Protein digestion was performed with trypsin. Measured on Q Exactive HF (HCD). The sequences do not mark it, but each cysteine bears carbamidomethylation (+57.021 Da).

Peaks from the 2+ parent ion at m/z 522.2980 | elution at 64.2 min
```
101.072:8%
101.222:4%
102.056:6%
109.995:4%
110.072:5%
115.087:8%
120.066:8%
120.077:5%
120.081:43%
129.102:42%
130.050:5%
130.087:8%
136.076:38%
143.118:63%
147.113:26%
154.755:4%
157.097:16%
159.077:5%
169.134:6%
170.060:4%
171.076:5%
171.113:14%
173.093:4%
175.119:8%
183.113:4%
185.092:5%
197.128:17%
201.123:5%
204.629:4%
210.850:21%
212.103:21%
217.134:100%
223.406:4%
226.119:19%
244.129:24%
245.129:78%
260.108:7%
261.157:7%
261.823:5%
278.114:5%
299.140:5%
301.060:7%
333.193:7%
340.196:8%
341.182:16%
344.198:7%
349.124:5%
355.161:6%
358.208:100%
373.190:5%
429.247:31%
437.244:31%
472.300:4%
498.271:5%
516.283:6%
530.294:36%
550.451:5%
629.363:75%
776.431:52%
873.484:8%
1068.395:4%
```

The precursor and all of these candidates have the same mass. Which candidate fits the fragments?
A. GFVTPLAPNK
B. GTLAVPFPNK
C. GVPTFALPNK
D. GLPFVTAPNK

Choose D, GLPFVTAPNK. b and y ions with a match: 4 for A, 4 for B, 4 for C and 10 for D.

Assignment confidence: confident, 99%
Peaks accounted for: F immonium (120.081), y1-H2O (129.102), y1-NH3 (130.087), a2 (143.118), y1 (147.113), b2 (171.113), internal-TA (173.093), internal-VT-H2O (183.113), internal-VT (201.123), internal-PN (212.103), internal-PF-CO (217.134), y2-NH3 (244.129), internal-PF (245.129), y2 (261.157), y3-H2O (340.196), y3-NH3 (341.182), internal-PFV (344.198), y3 (358.208), y4 (429.247), y8²⁺ (437.244), internal-PFVTA (516.283), y5 (530.294), y6 (629.363), y7 (776.431), y8 (873.484)